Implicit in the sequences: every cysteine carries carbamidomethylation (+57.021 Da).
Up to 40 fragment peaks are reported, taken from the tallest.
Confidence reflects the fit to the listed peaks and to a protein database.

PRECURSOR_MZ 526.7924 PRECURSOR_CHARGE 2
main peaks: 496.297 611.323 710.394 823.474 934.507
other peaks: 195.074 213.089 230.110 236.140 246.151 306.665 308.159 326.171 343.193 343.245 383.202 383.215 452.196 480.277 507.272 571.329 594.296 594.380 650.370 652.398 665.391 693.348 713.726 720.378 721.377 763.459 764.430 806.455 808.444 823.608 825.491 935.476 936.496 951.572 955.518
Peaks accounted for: [(710.39, "y(6)"), (823.47, "y(7) +L"), (230.11, "b(2) +QT"), (343.19, "b(3) +L"), (806.46, "y(7)-NH3"), (213.09, "b(2)-NH3"), (326.17, "b(3)-NH3")]
Putative peptide: QTLNIAQHK, probability 0.55; alternatively TQLNIAQHK, probability 0.05
The peaks leave doubt about the order of one residue pair.

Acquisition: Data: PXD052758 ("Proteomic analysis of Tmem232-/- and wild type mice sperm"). The specimen is from Mus musculus. Experimental condition: material: sperm from caudal epididymis; time: 8 weeks old; multiplexed genotypes: Tmem232 knockout and wild type. Digest: trypsin. The peptides were measured on timsTOF Pro. Fragment peaks have been charge-reduced to 1+ wherever their charge could be determined.